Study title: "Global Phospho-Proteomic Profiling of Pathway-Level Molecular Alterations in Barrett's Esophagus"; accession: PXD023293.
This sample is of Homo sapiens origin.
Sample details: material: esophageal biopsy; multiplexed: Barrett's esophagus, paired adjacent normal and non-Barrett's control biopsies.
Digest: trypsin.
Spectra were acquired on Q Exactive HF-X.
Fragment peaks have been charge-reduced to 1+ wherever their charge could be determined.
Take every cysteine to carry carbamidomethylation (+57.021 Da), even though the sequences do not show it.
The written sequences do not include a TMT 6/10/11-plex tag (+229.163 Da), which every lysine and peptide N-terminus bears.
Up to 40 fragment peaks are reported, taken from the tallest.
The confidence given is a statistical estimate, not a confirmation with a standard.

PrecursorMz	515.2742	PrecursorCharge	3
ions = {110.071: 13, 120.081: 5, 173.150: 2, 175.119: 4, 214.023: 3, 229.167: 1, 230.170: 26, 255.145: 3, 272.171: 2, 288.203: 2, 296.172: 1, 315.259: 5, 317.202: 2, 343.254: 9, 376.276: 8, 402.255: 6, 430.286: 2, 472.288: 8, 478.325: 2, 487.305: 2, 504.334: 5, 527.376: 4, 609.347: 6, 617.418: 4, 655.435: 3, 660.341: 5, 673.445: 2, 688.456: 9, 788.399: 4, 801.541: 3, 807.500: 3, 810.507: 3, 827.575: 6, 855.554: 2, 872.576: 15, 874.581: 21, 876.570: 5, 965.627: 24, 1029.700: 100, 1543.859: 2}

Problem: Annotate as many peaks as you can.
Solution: 175.119 (y1 +R), 272.171 (y2 +P), 472.288 (y4 +SL), 609.347 (y5 +H), 343.254 (b1 +L), 660.341 (b4 +DSD), 788.399 (b6 +AG), 255.145 (y2-NH3), 296.172 (y5-H2O(2+)), 315.259 (a1), 430.286 (a2), 110.071 (imm H), 120.081 (imm F), 230.170 (cleaved tag)

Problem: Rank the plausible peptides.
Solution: LDSDAGFHSLPR
Conf.: 0.98